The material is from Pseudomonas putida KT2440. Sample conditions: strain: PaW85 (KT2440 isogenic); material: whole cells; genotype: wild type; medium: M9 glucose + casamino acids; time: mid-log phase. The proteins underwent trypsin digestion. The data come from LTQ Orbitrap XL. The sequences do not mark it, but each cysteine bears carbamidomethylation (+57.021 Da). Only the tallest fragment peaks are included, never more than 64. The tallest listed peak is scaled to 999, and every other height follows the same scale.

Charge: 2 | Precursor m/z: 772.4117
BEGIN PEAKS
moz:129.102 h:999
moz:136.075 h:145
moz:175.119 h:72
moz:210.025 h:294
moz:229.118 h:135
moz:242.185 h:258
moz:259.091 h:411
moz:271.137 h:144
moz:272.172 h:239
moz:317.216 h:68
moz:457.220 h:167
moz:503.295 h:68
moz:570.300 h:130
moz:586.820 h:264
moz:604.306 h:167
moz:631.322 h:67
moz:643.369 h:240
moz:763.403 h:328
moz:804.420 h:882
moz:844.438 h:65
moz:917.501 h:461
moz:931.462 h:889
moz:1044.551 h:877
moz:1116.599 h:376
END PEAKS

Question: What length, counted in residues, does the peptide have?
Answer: Residue count: 13.

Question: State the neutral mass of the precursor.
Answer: That works out to 1542.809 Da: (m/z − 1.00728) × 2.

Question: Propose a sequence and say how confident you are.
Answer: {"EELKLSNVMEVPR": "99%"}

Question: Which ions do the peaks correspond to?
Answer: 931.46 y8+, 1044.55 b9+, 259.09 b2+, 763.40 precursor-H2O++, 586.82 y10++, 242.19 internal LK, 643.37 y11++, 272.17 y2+, 229.12 internal EV, 175.12 y1+, 631.32 y5+, 844.44 y7+